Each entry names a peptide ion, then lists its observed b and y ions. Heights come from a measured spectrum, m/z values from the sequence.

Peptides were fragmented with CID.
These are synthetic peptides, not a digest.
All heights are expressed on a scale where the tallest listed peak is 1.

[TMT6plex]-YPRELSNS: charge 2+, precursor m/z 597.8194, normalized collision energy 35
220.093   0.02 "y2"
307.125   0.01 "y3"
388.219   0.10 "b4²⁺"
393.234   0.25 "b1"
401.706   0.01 "y7²⁺"
444.761   0.05 "b5²⁺"
488.277   0.10 "b6²⁺"
490.286   0.04 "b2"
545.298   1.00 "b7²⁺"
549.251   0.12 "y5"
646.387   0.03 "b3"
705.353   0.01 "y6"
775.430   0.01 "b4"
802.405   0.44 "y7"
888.514   0.02 "b5"
975.546   0.03 "b6"

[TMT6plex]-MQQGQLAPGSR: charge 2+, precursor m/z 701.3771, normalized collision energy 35
262.151   0.01 "y2"
319.172   0.01 "y3"
361.211   0.21 "b1"
393.217   0.01 "y8²⁺"
416.225   0.48 "y4"
487.262   0.21 "y5"
489.269   0.23 "b2"
600.346   0.13 "y6"
617.328   0.21 "b3"
674.349   0.10 "b4"
728.405   0.04 "y7"
785.426   0.33 "y8"
802.408   0.42 "b5"
913.485   0.21 "y9"
915.492   0.54 "b6"
986.529   1.00 "b7"
1041.544   0.31 "y10"
1140.603   0.02 "b9"
1227.635   0.11 "b10"

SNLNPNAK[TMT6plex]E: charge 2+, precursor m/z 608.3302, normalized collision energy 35
202.082   0.09 "b2"
315.166   0.10 "b3"
345.703   0.05 "y4²⁺"
394.229   0.18 "y5²⁺"
429.209   0.29 "b4"
451.251   0.17 "y6²⁺"
505.318   0.19 "y2"
507.793   0.13 "y7²⁺"
526.262   0.32 "b5"
534.804   0.48 "b8²⁺"
564.814   0.35 "y8²⁺"
576.355   0.50 "y3"
640.305   0.06 "b6"
690.398   0.07 "y4"
711.342   0.07 "b7"
787.451   1.00 "y5"
901.494   0.19 "y6"
1014.578   0.02 "y7"
1068.600   0.03 "b8"